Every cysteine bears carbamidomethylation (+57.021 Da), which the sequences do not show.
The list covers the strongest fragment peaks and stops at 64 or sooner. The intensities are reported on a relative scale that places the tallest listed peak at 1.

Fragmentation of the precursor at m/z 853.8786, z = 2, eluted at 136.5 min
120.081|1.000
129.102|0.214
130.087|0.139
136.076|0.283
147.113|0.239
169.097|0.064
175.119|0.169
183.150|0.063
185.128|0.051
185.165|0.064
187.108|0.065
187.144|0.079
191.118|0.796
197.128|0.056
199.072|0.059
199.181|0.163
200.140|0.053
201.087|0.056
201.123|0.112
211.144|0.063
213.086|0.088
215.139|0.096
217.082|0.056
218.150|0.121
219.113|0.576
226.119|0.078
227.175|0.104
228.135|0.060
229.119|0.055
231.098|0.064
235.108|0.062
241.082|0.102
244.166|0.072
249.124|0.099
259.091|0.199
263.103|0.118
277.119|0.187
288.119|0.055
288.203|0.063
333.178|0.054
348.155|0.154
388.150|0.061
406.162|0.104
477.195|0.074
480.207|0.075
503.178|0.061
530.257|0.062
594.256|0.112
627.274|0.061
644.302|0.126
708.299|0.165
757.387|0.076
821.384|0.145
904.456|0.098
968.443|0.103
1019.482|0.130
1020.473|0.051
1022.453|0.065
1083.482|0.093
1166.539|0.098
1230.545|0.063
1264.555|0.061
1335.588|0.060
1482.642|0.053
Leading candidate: AFEEFDFLNNM(ox)DAK
Chance of being right: 90%
Modifications: oxidation on M11
Intensity explained: 71%
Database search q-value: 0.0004
Species: Caenorhabditis elegans
Residues the ladder does not order: A1-F2
Peak labels: 147.113: y1, 218.150: y2, 333.178: y3, 480.207: y4, 594.256: y5, 708.299: y6, 821.384: y7, 968.443: y8, 1083.482: y9, 1230.545: y10, 219.113: b2, 348.155: b3, 477.195: b4, 129.102: y1-H2O, 130.087: y1-NH3, 200.140: y2-H2O, 201.123: y2-NH3, 530.257: y5-CH4SO, 644.302: y6-CH4SO, 757.387: y7-CH4SO, 904.456: y8-CH4SO, 1019.482: y9-CH4SO, 191.118: a2, 228.135: internal LN, 231.098: internal EE-CO, 235.108: internal FD-CO, 241.082: internal EE-H2O, 249.124: internal FE-CO, 259.091: internal EE, 263.103: internal FD, 277.119: internal FE, 388.150: internal FEE-H2O, 406.162: internal FEE, 120.081: Imm-F

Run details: The study's record names Caenorhabditis elegans and Homo sapiens. Digested with trypsin. Tandem mass spectra were obtained on Q Exactive HF by means of HCD fragmentation.